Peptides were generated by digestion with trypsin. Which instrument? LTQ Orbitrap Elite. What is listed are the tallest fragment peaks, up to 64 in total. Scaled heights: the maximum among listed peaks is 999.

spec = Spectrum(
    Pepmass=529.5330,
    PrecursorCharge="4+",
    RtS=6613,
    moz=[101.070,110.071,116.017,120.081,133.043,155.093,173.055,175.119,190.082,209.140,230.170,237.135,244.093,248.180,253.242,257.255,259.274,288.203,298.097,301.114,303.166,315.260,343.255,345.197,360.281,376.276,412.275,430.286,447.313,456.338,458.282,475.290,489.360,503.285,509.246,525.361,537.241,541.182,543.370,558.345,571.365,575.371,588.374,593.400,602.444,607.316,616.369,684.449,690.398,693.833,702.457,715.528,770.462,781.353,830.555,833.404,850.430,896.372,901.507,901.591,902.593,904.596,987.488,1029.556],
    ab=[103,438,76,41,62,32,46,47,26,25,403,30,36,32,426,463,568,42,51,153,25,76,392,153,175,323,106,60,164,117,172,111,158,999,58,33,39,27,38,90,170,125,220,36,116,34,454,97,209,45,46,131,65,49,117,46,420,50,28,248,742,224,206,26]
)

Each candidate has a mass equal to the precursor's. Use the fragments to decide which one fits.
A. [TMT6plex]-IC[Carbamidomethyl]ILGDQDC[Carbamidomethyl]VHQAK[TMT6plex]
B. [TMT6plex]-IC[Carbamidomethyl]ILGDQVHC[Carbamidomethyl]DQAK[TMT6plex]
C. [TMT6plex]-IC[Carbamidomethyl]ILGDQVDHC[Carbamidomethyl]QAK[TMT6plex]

B fits best.

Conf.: 99%
Fragment matches:
503.285 → b(2)
616.369 → b(3)
110.071 → imm(H)
850.430 → y(5)
230.170 → intact tag
343.255 → b(1)
376.276 → y(1)
588.374 → a(3)
690.398 → y(4)
987.488 → y(6)
447.313 → y(2)
301.114 → internal-GDQ
575.371 → y(3)
475.290 → a(2)
101.070 → imm(Q)
558.345 → y(3)-17
315.260 → a(1)
133.043 → imm(C(cam))
430.286 → y(2)-17
298.097 → internal-HC[Carbamidomethyl]
833.404 → y(5)-17
173.055 → internal-GD
693.833 → y(10)^2
244.093 → internal-DQ
237.135 → internal-VH
901.507 → b(6)
541.182 → internal-HC[Carbamidomethyl]DQ
1029.556 → b(7)
209.140 → internal-VH-28